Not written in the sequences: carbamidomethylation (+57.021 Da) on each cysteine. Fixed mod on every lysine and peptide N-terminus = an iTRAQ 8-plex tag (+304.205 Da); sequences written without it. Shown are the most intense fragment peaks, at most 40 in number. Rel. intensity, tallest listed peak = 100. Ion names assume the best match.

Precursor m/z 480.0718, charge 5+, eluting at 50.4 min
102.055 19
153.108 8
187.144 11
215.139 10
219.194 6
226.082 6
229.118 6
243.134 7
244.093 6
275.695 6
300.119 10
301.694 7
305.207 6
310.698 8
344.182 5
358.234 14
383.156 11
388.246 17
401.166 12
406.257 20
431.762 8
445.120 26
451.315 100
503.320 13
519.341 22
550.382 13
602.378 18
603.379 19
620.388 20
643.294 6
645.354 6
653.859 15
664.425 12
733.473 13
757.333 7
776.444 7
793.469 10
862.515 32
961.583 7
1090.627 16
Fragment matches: y1 +K 451.32, y2 +V 550.38, y2^2+ 275.70, y3 +N 664.43, y4 +E 793.47, y9^2+ 653.86, b1 +T 406.26, b2 +I 519.34, b3 +T 620.39, b4 +L 733.47, b5 +E 862.52, b6 +V 961.58, b7 +E 1090.63, y4-NH3 776.44, b3-H2O 602.38, internal IT-CO 187.14, internal IT 215.14, internal EN-H2O 226.08, internal EV 229.12, internal LE 243.13, internal EN 244.09, internal PSD 300.12, internal TLE 344.18, internal PSDT 401.17, internal PSDTIE 643.29, immonium E 102.06, whole tag 305.21
Rank 1: TITLEVEPSDTIENVK (99%)
Modifications: only the fixed ones; Chemical formula: C91[13C]14H178N24[15N]2O36; Theoretical neutral mass: 2395.3307 Da; Error: -3.4 ppm; Cleavages seen: 11 of 15; Neutral mass: 2395.323 Da; Residues the ladder does not order: P8-I12

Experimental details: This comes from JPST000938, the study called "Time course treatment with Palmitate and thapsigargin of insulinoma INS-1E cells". The biological material was derived from Rattus rattus. Recorded for this sample: material: INS-1E insulinoma cells; strain: INS-1E. Protein cleavage by trypsin. The instrument in this experiment was LTQ Orbitrap Velos; ions were fragmented by HCD.